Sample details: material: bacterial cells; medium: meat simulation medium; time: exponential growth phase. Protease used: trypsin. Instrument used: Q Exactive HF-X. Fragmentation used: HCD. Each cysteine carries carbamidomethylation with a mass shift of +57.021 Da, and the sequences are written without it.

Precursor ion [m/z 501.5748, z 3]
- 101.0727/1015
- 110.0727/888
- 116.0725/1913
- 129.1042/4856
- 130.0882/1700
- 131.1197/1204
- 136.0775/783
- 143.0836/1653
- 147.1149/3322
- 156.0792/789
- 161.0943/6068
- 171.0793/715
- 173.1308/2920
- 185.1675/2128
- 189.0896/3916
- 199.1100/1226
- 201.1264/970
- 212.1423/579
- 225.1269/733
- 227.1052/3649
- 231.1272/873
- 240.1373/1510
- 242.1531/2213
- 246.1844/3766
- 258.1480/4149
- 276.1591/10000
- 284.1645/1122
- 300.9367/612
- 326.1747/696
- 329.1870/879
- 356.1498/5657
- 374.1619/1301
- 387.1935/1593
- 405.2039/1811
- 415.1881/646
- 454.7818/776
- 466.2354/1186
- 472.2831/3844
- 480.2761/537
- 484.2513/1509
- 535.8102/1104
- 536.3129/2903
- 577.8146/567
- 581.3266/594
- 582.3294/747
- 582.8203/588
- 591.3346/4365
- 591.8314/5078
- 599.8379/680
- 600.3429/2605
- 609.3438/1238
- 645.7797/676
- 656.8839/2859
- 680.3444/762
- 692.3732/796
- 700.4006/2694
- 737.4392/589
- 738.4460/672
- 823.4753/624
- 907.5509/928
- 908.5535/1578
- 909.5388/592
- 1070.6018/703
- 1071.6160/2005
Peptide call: VIDEN(deam)NHDYNLR
Probability: 0.15
Close rivals: VIDENN(deam)HDYNLR (0.10)
The doubt is over which residue is modified.
Precursor neutral mass: 1501.703 Da
Assignments for the first candidate: 185.17 a2, 110.07 H immonium, 136.08 Y immonium, 680.34 y5, 645.78 y10^2